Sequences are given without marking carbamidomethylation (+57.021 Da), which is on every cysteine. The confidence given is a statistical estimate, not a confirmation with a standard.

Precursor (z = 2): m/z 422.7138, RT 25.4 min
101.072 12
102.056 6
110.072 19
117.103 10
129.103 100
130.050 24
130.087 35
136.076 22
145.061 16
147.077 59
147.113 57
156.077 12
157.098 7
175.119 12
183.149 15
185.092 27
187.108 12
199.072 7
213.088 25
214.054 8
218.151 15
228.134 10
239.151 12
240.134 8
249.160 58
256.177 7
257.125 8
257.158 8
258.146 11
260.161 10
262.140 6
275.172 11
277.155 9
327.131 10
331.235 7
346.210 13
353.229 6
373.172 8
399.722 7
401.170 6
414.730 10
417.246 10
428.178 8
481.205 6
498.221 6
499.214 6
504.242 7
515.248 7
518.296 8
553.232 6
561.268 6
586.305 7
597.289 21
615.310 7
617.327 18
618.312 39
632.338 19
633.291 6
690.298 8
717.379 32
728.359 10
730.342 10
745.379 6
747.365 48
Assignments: [(147.113, "y1 +K"), (275.172, "y2 +Q"), (346.210, "y3 +A"), (417.246, "y4 +A"), (518.296, "y5 +T"), (632.338, "y6 +N"), (747.365, "y7 +D"), (213.088, "b2 +PD"), (327.131, "b3 +N"), (428.178, "b4 +T"), (499.214, "b5 +A"), (129.103, "y1-H2O"), (130.087, "y1-NH3"), (258.146, "y2-NH3"), (615.310, "y6-NH3"), (730.342, "y7-NH3"), (481.205, "b5-H2O"), (553.232, "b6-NH3"), (185.092, "a2"), (101.072, "Imm-Q")]
Peptide call: PDNTAAQK
Estimated confidence: 0.90
Modified residues: none
Mass error: +5.2 ppm
Intensity explained: 42%
Backbone bonds with an ion: 7 of 7
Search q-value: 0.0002
Observed mass: 843.413 Da
Specificity: one end was not made by the enzyme
Residues whose order the peaks leave open: none

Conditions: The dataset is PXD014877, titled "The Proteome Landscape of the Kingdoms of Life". Conditions of this sample: organism: Gallus gallus; fraction: high-pH fraction 7. Cleavage enzyme: trypsin. Tandem mass spectra were obtained on Q Exactive by means of HCD fragmentation.